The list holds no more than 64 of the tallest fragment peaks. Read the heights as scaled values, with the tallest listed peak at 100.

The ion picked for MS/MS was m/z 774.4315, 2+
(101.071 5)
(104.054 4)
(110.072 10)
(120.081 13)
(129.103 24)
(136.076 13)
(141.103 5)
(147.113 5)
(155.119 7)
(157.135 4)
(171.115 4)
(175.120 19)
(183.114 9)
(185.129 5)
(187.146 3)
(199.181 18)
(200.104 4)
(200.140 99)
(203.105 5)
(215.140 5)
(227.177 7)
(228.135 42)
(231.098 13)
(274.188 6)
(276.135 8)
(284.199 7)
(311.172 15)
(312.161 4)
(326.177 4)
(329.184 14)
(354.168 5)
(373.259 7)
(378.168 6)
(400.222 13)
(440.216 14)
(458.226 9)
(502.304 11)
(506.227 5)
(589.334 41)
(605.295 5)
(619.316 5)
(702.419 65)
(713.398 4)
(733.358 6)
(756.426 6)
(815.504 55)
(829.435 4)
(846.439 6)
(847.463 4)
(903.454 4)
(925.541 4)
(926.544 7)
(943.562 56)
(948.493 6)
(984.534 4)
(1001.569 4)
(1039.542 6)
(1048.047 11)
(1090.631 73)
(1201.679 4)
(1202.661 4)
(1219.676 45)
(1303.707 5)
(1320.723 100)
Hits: {"NITEFQILSEVVR": "confident, 99%"}
Modifications: none
Formula: C69H114N18O22
Calculated mass: 1546.8355 Da
Mass error: +8.4 ppm
Matched intensity: 81%
Backbone bonds with an ion: 11 of 12
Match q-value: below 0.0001
Peak assignments: 1320.723 y11 | 200.140 a2 | 1090.631 y9 | 702.419 y6 | 943.562 y8 | 815.504 y7 | 1219.676 y10 | 228.135 b2 | 589.334 y5 | 175.120 y1 | 199.181 IL-CO internal | 311.172 b3-H2O | 440.216 b4-H2O | 329.184 b3 | 120.081 Imm-F | 231.098 TE internal | 502.304 y4 | 458.226 b4 | 276.135 FQ internal | 227.177 IL internal | 926.544 y8-NH3 | 373.259 y3 | 378.168 TEF internal | 846.439 b7 | 274.188 y2 | 733.358 b6 | 203.105 TE-CO internal | 215.140 IT internal | 605.295 b5 | 1303.707 y11-NH3 | 506.227 TEFQ internal | 101.071 Imm-Q | 312.161 b3-NH3 | 187.146 IT-CO internal

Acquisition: The study covers Nitratidesulfovibrio vulgaris str. Hildenborough and Methanococcus maripaludis S2. Recorded for this sample: material: whole cells; medium: CCMA medium, anaerobic, 37 °C; time: stationary phase. Proteins were proteolysed with trypsin. Acquisition details: instrument Orbitrap Exploris 480, fragmentation HCD.